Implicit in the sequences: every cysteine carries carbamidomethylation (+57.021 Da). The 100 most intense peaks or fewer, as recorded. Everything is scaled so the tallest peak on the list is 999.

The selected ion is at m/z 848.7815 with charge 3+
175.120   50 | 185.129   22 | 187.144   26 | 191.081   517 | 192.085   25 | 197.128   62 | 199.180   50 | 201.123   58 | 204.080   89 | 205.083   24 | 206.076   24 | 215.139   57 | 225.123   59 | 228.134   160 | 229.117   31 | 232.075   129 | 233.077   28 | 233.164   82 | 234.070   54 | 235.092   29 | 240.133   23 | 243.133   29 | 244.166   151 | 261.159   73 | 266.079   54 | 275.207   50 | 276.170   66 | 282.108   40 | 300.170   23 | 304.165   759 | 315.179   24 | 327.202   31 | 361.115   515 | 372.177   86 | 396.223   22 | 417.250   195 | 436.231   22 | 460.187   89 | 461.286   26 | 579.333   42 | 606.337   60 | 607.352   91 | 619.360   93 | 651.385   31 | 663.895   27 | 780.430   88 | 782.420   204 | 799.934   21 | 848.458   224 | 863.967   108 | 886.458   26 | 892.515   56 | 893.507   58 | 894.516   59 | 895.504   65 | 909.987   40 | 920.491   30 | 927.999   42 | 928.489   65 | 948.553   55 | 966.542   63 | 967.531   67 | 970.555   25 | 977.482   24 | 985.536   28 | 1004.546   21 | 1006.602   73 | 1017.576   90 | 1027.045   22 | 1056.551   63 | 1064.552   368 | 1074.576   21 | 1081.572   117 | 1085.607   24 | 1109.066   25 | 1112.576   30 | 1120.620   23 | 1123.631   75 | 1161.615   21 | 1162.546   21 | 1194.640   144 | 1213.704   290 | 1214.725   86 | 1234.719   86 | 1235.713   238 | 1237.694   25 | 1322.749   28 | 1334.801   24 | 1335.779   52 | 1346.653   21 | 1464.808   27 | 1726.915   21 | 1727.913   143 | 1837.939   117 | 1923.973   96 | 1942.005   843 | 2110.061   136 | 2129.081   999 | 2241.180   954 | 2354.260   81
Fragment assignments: 2241.180 y19 | 1942.005 y17 | 304.165 b2 | 191.081 b1 | 1064.552 y18^2+ | 782.420 y6 | 417.250 b3 | 1194.640 y10 | 2110.061 y18-H2O | 1081.572 y9 | 1837.939 y16-NH3 | 863.967 y15^2+ | 1923.973 y17-H2O | 619.360 y5 | 2354.260 y20 | 276.170 a2 | 895.504 y7 | 966.542 y8 | 201.123 int(LD-CO) | 275.207 y2 | 927.999 y16^2+ | 229.117 int(LD) | 1112.576 y19-NH3^2+ | 1322.749 y11 | 461.286 y3 | 192.085 b1 M+1 | 315.179 int(WK) | 300.170 int(IW) | 185.129 int(AI) | 1726.915 y15 | 799.934 y13^2+
Top candidate: (carb)-FIIWSQGAFEKLDAIYGTWKK
Conf.: probable, 90%
Molecular formula: C123H178N28O31; Calculated monoisotopic mass: 2543.3213 Da; Precursor mass error: +0.5 ppm; Backbone bonds with an ion: 16 of 20; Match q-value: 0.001; From protein: Large ribosomal subunit protein uL4 C-terminal domain-containing protein (NEMVEDRAFT_v1g237610, A7SZ61); Protein positions: 247-267; Precursor neutral mass: 2543.323 Da; Residues the ladder does not order: G7-A8, F9-E10, G17-T18

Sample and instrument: The biological source of the sample is Nematostella vectensis. Proteolysis: trypsin. MS instrument: Q Exactive. Fragments with a clear isotope pattern were recalculated as singly charged ions.